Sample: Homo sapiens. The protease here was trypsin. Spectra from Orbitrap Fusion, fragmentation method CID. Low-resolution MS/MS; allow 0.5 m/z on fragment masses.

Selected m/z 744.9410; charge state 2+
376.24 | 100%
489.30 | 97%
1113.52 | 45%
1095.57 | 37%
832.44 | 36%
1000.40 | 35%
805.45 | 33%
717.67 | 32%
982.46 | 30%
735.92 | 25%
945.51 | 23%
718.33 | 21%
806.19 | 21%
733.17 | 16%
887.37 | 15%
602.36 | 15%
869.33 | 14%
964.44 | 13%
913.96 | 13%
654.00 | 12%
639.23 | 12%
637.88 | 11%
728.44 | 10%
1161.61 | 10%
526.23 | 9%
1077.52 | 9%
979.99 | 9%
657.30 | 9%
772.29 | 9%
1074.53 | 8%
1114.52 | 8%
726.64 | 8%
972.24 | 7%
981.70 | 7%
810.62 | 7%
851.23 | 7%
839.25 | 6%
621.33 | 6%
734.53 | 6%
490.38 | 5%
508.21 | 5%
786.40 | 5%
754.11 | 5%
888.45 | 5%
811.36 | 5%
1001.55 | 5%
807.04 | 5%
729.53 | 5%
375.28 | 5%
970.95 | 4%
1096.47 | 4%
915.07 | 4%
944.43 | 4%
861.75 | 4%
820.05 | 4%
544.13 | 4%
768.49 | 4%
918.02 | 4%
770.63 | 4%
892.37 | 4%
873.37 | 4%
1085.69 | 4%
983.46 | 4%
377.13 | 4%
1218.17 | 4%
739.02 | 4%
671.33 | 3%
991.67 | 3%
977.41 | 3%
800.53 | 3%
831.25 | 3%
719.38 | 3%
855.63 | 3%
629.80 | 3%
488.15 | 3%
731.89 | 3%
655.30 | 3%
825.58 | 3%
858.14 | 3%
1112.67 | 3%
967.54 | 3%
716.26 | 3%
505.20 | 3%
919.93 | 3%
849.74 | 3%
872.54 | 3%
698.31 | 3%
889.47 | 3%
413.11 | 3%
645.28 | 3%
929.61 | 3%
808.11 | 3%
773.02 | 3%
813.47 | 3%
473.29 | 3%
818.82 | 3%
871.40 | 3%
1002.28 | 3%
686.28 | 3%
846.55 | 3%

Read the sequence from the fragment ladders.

Since the precursor at m/z 744.9410 has charge 2+, its neutral mass is 1487.867 Da.

The y ladder begins at 19.018 (water plus a proton) and is read from the C-terminus:
y1 376.24: +357.22 = K(+229.16)
y2 489.30: +113.06 = L/I
y3 602.36: +113.06 = L/I
y5 832.44: +230.08 = a gap (could be D + D, or E + T, or M + V, in either order)
y6 945.51: +113.07 = L/I
y7 1074.53: +129.02 = E
y8 1161.61: +87.08 = S
Beyond the last y ion, up to the whole peptide (MH+): 327.26 = a gap (residues unknown)

b ions, from the N-terminus, starting at a proton (1.007):
b(n) 657.30: +656.29 = a gap (residues unknown)
b(n) 772.29: +114.99 = D
b(n) 887.37: +115.08 = D
b(n) 1000.40: +113.03 = L/I
b(n) 1113.52: +113.12 = L/I
From the last b ion to the whole peptide (MH+, less water): 357.34 = K(+229.16)

Putting the steps together: (327.26 Da)SELDDLLK[TMT6plex]. This is not a full sequence. Any L could be I.

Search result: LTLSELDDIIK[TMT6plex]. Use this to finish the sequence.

LTL weighs 327.216, for the gap of 327.26.
Peptide mass: 1487.865 Da (calculated).

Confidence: 99%
Fragment annotation: 376.24 is y1, 489.30 is y2, 602.36 is y3, 832.44 is y5, 945.51 is y6, 1074.53 is y7, 1161.61 is y8, 637.88 is y9++, 657.30 is b6, 772.29 is b7, 887.37 is b8, 1000.40 is b9, 1113.52 is b10, 526.23 is b5-H2O, 639.23 is b6-H2O, 869.33 is b8-H2O, 982.46 is b9-H2O, 1095.57 is b10-H2O, 735.92 is p-H2O++, 377.13 is y1 isotope, 490.38 is y2 isotope, 888.45 is b8 isotope, 983.46 is b9-H2O isotope, 1001.55 is b9 isotope, 1096.47 is b10-H2O isotope, 1114.52 is b10 isotope